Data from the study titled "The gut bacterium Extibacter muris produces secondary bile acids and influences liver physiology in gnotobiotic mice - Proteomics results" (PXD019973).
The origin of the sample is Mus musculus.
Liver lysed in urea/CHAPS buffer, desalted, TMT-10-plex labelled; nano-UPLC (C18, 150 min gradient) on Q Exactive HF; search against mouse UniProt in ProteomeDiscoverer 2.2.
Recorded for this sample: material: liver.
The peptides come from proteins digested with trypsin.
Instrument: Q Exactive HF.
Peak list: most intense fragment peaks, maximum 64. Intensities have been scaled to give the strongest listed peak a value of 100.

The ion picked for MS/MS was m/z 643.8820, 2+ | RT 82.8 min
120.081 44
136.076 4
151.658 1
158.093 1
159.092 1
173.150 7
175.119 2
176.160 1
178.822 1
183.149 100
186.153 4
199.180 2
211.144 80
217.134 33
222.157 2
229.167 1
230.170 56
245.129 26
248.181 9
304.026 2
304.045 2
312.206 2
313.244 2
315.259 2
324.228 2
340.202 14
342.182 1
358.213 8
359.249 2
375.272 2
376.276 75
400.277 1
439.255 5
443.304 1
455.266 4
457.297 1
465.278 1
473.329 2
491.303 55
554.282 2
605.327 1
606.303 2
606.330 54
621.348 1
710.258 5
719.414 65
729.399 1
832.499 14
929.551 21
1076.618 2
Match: LPFPIIDDK(tmt) (0.99)
PTMs: a TMT 6/10/11-plex tag on K9 | Intensity explained: 91% | Bond coverage: 7 of 8 | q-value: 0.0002 | Residues whose order the peaks leave open: L1-P2
Labelled peaks: a2 at 183.149; b2 at 211.144; y1 at 376.276; y4 at 719.414; tag ion at 230.170; y2 at 491.303; y3 at 606.330; immonium F at 120.081; internal PF-28 at 217.134; internal PF at 245.129; y6 at 929.551; b3-18 at 340.202; y5 at 832.499; b3 at 358.213; internal PIID at 439.255; b4 at 455.266; y7 at 1076.618; internal PII at 324.228; y1-17 at 359.249; internal PIIDD at 554.282; y6^2 at 465.278; internal PFP at 342.182